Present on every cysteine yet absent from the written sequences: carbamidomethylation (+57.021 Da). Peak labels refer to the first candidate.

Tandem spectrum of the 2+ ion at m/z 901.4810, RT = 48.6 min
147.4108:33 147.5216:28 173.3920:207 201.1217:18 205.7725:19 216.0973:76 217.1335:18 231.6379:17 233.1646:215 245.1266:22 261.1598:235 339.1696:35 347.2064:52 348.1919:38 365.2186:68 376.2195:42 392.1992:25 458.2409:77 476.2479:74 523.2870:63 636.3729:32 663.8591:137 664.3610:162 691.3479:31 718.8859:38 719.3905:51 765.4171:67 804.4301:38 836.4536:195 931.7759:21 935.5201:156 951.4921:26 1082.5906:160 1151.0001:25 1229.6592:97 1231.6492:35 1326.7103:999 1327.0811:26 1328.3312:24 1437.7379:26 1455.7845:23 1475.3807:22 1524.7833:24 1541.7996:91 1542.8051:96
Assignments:
y4 376.2195
y5 523.2870
y6 636.3729
y7 765.4171
y8 836.4536
y9 935.5201
y10 1082.5906
y11 1229.6592
y12 1326.7103
y12^2 663.8591
y14 1541.7996
b2 261.1598
b3 348.1919
b4 476.2479
y2-17 201.1217
y13-17 1437.7379
y13-18^2 718.8859
y14-17 1524.7833
b4-18 458.2409
a2 233.1646
internal-SQ 216.0973
internal-PF-28 217.1335
internal-PF 245.1266
internal-PFF 392.1992
internal-PFFVAE 691.3479
y12^2 iso1 664.3610
y13-18^2 iso1 719.3905
y14 iso1 1542.8051
Candidate: FLSQPFFVAEIFTGAK (almost certain)
PTMs: none
Chemical formula: C89H128N18O22
Calculated monoisotopic mass: 1800.9451 Da
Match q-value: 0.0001
Protein match: ATP synthase subunit beta (atpD1, A0A0D8FYN2)
Residues: 420-435
Protein's organism: Ferrimicrobium acidiphilum
Precursor neutral mass: 1800.947 Da

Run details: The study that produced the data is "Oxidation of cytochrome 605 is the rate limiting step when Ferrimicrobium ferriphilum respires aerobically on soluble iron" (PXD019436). Sampled organism(s): Ferrimicrobium acidiphilum DSM 19497. Experimental condition: run type: fraction series; strain: DSM 19497; material: cells; fraction: basic reverse phase fraction 08. Cleaved with trypsin. Note that the data were acquired on Orbitrap Fusion with HCD fragmentation.